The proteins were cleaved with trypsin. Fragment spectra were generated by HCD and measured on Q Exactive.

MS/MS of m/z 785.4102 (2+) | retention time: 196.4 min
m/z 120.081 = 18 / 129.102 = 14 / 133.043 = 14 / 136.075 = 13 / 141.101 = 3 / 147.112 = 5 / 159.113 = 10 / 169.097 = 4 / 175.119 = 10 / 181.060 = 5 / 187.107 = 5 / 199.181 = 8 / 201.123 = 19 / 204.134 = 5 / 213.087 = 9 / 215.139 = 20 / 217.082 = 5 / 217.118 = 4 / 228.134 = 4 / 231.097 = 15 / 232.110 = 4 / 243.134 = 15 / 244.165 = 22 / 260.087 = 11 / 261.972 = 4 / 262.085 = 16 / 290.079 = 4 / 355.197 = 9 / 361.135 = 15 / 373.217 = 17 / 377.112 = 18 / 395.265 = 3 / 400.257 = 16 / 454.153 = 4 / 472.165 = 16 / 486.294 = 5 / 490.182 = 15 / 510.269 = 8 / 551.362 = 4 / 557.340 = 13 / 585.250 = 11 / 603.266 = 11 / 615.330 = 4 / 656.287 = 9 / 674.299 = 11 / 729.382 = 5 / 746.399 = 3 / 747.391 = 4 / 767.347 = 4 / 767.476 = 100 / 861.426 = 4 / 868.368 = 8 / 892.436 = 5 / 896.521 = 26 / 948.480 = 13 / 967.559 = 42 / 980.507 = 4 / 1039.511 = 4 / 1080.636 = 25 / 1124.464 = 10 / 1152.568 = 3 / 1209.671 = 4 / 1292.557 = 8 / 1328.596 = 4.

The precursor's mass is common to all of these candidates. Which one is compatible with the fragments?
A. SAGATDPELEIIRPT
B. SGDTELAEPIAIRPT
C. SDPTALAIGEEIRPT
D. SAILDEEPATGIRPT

Option B: SGDTELAEPIAIRPT.

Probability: 99%
Explained peaks: 217.12 y2, 373.22 y3, 486.29 y4, 557.34 y5, 767.48 y7, 896.52 y8, 967.56 y9, 1080.64 y10, 1209.67 y11, 260.09 b3, 361.14 b4, 490.18 b5, 603.27 b6, 674.30 b7, 472.17 b5-H2O, 585.25 b6-H2O, 656.29 b7-H2O, 213.09 internal TE-H2O, 215.14 internal EL-CO, 217.08 internal DT, 231.10 internal TE, 243.13 internal EL, 395.27 internal PIAI